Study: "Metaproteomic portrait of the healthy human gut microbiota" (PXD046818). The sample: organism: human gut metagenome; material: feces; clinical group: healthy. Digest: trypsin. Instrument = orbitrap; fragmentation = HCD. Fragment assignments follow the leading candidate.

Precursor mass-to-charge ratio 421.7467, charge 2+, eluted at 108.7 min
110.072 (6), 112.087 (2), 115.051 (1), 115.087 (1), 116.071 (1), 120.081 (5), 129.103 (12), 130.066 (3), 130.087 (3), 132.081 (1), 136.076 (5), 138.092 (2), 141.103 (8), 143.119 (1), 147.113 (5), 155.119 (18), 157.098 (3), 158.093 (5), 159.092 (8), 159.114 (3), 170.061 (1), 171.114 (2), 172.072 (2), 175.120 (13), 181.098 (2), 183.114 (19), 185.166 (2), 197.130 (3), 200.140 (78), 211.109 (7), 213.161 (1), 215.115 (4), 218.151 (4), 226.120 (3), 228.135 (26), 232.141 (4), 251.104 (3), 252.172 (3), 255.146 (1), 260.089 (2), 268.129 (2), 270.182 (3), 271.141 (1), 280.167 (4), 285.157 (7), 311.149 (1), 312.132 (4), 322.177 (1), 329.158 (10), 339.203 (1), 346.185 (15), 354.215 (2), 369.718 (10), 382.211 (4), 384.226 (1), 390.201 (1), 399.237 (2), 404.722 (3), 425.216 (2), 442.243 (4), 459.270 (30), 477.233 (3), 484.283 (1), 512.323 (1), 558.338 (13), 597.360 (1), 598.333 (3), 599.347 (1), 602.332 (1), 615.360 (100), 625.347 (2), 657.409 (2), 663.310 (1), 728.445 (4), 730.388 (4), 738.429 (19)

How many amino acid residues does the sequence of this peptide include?
It has 8 residues.

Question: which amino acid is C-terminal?
Arginine (R)

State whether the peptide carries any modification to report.
Modifications to report: none.

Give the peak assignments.
175.120 (y1 +R) | 232.141 (y2 +G) | 346.185 (y3 +N) | 459.270 (y4 +I) | 558.338 (y5 +V) | 615.360 (y6 +G) | 728.445 (y7 +L) | 228.135 (b2 +NL) | 285.157 (b3 +G) | 384.226 (b4 +V) | 158.093 (y1-NH3) | 215.115 (y2-NH3) | 329.158 (y3-NH3) | 442.243 (y4-NH3) | 598.333 (y6-NH3) | 211.109 (b2-NH3) | 268.129 (b3-NH3) | 200.140 (a2) | 129.103 (int. GV-CO) | 143.119 (int. LG-CO) | 157.098 (int. GV) | 171.114 (int. LG) | 172.072 (int. NG) | 185.166 (int. VI-CO) | 213.161 (int. VI) | 270.182 (int. LGV) | 112.087 (imm(R-NH3))

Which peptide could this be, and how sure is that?
1) NLGVINGR (confident, 99%)

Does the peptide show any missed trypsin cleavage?
There are none.

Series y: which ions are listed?
y1, y2, y3, y4, y5, y6 and y7.